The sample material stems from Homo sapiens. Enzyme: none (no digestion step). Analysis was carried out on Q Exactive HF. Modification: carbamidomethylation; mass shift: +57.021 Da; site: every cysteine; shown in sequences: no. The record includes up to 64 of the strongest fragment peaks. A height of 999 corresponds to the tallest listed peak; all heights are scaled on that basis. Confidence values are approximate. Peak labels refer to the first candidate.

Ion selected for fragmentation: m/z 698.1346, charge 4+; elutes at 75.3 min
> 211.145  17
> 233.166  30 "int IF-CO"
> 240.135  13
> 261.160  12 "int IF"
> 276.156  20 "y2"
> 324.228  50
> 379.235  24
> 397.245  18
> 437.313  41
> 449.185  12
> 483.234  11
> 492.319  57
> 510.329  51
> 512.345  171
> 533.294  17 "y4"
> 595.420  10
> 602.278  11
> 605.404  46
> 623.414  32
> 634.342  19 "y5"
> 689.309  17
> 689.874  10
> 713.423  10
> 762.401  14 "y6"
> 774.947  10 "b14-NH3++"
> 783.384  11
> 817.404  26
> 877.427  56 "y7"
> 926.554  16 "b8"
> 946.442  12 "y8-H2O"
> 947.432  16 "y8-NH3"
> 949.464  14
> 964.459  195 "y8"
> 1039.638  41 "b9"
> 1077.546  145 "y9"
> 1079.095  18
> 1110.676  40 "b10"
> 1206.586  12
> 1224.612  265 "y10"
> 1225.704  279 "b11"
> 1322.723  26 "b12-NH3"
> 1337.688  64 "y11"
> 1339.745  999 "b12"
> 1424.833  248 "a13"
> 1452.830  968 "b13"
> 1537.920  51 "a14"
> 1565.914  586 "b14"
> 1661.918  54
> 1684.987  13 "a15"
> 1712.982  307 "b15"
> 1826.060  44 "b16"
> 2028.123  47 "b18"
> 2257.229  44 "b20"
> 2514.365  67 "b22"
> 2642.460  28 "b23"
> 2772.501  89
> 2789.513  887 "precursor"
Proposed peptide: VRRQATTIIADNIIFLSDQTKEKE
Chance of being right: 99%
Also possible: nothing close
Monoisotopic mass: 2788.5083 Da; Mass error: +0.4 ppm; Intensity explained: 87%; Bond coverage: 15 of 23; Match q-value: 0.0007; Protein's organism: Homo sapiens; Precursor neutral mass: 2788.509 Da; Order not shown by the fragments: V1-I8, K21-E22